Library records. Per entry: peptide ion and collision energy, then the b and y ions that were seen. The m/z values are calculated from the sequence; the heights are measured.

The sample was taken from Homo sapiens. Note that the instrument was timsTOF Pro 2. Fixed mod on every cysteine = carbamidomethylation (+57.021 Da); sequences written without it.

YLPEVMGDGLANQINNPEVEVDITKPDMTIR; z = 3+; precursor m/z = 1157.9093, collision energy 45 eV
709.3714,1000 (y12++)
928.9747,732 (y16++)
860.4658,703 (y7)
1501.7356,703 (b14)
733.3589,587 (b6)
1189.6245,580 (y10)
602.3184,500 (b5)
277.1547,493 (b2)
1199.1075,486 (y21++)
1074.5975,449 (y9)
732.3709,413 (y6)
1370.1846,196 (y25++)

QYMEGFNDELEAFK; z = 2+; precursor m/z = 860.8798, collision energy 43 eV
1169.5474,1000 (y10)
607.3450,930 (y5)
1112.5259,697 (y9)
494.2609,653 (y4)
552.2123,646 (b4)
965.4575,624 (y8)
423.1697,533 (b3)
756.3021,527 (b6)
851.4146,507 (y7)
609.2337,463 (b5)
365.2183,450 (y3)
1298.5900,420 (y11)
736.3876,403 (y6)
292.1292,383 (b2)
294.1812,340 (y2)
1427.5784,337 (b12)
870.3451,250 (b7)
1429.6304,217 (y12)
1227.4987,163 (b10)
1114.4146,150 (b9)
985.3720,147 (b8)
1356.5413,83 (b11)

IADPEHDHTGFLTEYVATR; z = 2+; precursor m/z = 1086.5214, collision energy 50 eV
526.2507,1000 (b5)
609.3355,849 (y5)
915.3955,719 (b8)
952.5098,665 (y8)
1099.5782,623 (y9)
738.3781,582 (y6)
1257.6473,445 (y11)
1220.5331,425 (b11)
300.1554,384 (b3)
839.4258,356 (y7)
1394.7063,356 (y12)
1156.5997,343 (y10)
778.3366,192 (b7)

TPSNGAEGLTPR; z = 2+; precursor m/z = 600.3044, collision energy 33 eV
373.2194,1000 (y3)
672.3675,549 (y6)
914.4690,502 (y9)
286.1397,487 (b3)
1001.5010,466 (y10)
657.2839,354 (b7)
272.1717,343 (y2)
800.4261,285 (y8)
400.1827,274 (b4)
543.3250,271 (y5)
714.3053,263 (b8)
743.4046,220 (y7)
1098.5538,83 (y11)
528.2413,36 (b6)

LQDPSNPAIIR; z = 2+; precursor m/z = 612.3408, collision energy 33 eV
357.1768,1000 (b3)
982.5316,849 (y9)
867.5047,620 (y8)
175.1190,532 (y1)
569.3770,493 (y5)
823.3945,390 (b8)
242.1499,337 (b2)
683.4199,337 (y6)
472.3242,234 (y4)
770.4519,224 (y7)

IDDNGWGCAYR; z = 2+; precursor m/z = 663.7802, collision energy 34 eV
626.2715,1000 (y5)
869.3723,314 (y7)
409.2194,305 (y3)
1098.4421,243 (y9)
569.2501,228 (y4)
812.3508,177 (y6)
983.4152,177 (y8)
1213.4691,163 (y10)
758.3104,151 (b7)